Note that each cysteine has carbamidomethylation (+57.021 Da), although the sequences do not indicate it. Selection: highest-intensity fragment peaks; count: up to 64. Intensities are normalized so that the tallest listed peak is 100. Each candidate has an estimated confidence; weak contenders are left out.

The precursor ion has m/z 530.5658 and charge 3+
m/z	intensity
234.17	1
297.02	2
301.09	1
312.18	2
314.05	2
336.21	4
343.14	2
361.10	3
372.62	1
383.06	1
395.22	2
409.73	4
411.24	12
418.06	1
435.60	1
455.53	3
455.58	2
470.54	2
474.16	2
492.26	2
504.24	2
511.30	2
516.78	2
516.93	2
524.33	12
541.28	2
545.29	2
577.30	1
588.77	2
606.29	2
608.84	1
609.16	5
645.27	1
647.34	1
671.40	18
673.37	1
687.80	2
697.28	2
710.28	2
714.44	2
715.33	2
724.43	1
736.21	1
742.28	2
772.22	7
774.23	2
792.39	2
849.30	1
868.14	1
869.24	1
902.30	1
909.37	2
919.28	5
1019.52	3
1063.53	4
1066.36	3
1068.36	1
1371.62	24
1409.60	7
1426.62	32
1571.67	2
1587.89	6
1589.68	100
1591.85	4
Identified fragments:
312.18: y2
411.24: y3
524.33: y4
671.40: y5
336.21: y5++
409.73: y6++
606.29: y9++
1371.62: y10
609.16: b4
772.22: b5
919.28: b6
1066.36: b7
361.10: b2-H2O
1589.68: prec
Matches:
#1 W[Dioxidation]CDDYFFIVHR	90%
PTMs: dioxidation on W1; Formula: C74H96N18O20S; Calculated monoisotopic mass: 1588.6769 Da; Mass error: -0.8 ppm; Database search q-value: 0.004; Organism: Mus musculus; Precursor neutral mass: 1588.676 Da

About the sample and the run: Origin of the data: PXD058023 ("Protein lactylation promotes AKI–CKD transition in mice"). Derived from Mus musculus. Experimental condition: material: kidney. The proteins had been digested by trypsin. For these measurements the instrument was timsTOF Pro. Multiply charged fragments may be listed at their singly charged m/z, since the data were charge-deconvoluted.